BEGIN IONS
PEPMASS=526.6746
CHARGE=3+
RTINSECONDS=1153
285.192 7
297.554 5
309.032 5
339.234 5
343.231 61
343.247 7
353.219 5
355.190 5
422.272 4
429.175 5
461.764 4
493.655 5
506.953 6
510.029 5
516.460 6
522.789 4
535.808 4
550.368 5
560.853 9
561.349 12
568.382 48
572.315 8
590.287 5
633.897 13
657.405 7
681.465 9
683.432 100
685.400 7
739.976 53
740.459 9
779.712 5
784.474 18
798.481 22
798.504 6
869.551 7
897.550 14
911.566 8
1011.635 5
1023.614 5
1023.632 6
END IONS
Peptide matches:
- VIVTRSGAILPKPVK	very high
Formula: C73H132N20O18
Explained intensity: 64%
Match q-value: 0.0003
Protein: Essential MCU regulator, mitochondrial (Smdt1, Q9DB10)
Protein positions: 48-62
Organism: Mus musculus
Measured neutral mass: 1577.002 Da
Assigned peaks:
* 343.231 = y3
* 568.382 = y5
* 681.465 = y6
* 633.897 = y12^2
* 683.432 = y13^2
* 739.976 = y14^2
* 493.655 = y14^3
* 285.192 = b5^2
* 784.474 = b8
* 897.550 = b9
* 869.551 = a9

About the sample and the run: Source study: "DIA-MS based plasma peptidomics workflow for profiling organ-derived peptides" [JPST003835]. Taxonomy: Mus musculus. The analysis was done without digesting the sample with a protease. Data acquired on timsTOF HT.